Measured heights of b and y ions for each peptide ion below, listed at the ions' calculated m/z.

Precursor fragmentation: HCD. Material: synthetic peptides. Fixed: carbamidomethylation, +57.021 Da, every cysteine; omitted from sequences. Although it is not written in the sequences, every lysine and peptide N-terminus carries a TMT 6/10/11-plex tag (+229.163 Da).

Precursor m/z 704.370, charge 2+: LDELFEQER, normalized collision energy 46
<pre>
175.119 69.0 <y1>
304.162 14.0 <y2>
343.254 17.0 <b1>
432.220 24.0 <y3>
458.281 73.0 <b2>
561.263 7.0 <y4>
587.324 100.0 <b3>
700.408 49.0 <b4>
708.331 6.0 <y5>
821.415 10.0 <y6>
847.476 15.0 <b5>
950.458 17.0 <y7>
976.519 6.0 <b6>
1065.485 5.0 <y8>
</pre>

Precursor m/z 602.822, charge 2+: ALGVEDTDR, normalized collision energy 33
<pre>
175.119 94.0 <y1>
290.146 5.0 <y2>
301.207 33.0 <b1>
391.194 100.0 <y3>
414.291 22.0 <b2>
471.313 20.0 <b3>
506.221 21.0 <y4>
570.381 25.0 <b4>
635.263 3.0 <y5>
699.424 23.0 <b5>
734.332 4.0 <y6>
791.353 17.0 <y7>
814.451 76.0 <b6>
904.437 18.0 <y8>
915.498 7.0 <b7>
1030.525 39.0 <b8>
</pre>

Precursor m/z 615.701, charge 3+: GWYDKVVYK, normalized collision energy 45
<pre>
287.192 54.0 <b1>
376.276 58.0 <y1>
473.271 39.0 <b2>
539.339 58.0 <y2>
547.871 18.0 <y5^2>
554.813 22.0 <b5^2>
604.347 16.0 <b6^2>
636.334 22.0 <b3>
638.407 42.0 <y3>
653.882 8.0 <b7^2>
686.916 3.0 <y7^2>
735.413 5.0 <b8^2>
737.476 20.0 <y4>
751.361 100.0 <b4>
779.955 2.0 <y8^2>
1108.619 3.0 <b5>
1207.688 2.0 <b6>
</pre>

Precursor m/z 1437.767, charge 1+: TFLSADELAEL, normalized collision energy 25
<pre>
331.218 7.0 <b1>
478.286 14.0 <b2>
591.370 37.0 <b3>
678.402 22.0 <b4>
749.440 25.0 <b5>
864.466 76.0 <b6>
993.509 73.0 <b7>
1106.593 86.0 <b8>
1177.630 87.0 <b9>
1306.673 100.0 <b10>
</pre>

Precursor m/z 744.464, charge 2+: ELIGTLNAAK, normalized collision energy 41
<pre>
359.213 44.0 <b1>
376.276 100.0 <y1>
447.313 22.0 <y2>
472.297 39.0 <b2>
518.350 13.0 <y3>
585.381 26.0 <b3>
632.393 15.0 <y4>
642.402 10.0 <b4>
743.450 13.0 <b5>
745.477 13.0 <y5>
846.525 6.0 <y6>
856.534 8.0 <b6>
903.546 18.0 <y7>
970.577 5.0 <b7>
1016.630 7.0 <y8>
1041.614 5.0 <b8>
1129.714 5.0 <y9>
</pre>

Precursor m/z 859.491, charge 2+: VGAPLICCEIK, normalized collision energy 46
<pre>
329.239 45.0 <b1>
376.276 39.0 <y1>
386.260 100.0 <b2>
457.297 76.0 <b3>
489.360 17.0 <y2>
554.350 16.0 <b4>
618.402 4.0 <y3>
667.434 29.0 <b5>
778.433 6.0 <y4>
780.518 7.0 <b6>
938.464 9.0 <y5>
940.549 2.0 <b7>
1051.548 3.0 <y6>
</pre>

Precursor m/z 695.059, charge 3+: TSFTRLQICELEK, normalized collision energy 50
<pre>
253.163 10.8 <y2^2>
331.218 60.8 <b1>
374.226 9.5 <y4^2>
376.276 91.9 <y1>
411.737 13.5 <b5^2>
418.250 93.3 <b2>
505.318 39.2 <y2>
532.309 10.8 <b7^2>
565.318 100.0 <b3>
618.402 28.4 <y3>
666.366 45.9 <b4>
668.866 5.4 <b9^2>
747.445 14.9 <y4>
822.467 6.8 <b5>
907.476 13.5 <y5>
935.551 13.5 <b6>
1020.560 6.8 <y6>
1063.610 4.1 <b7>
</pre>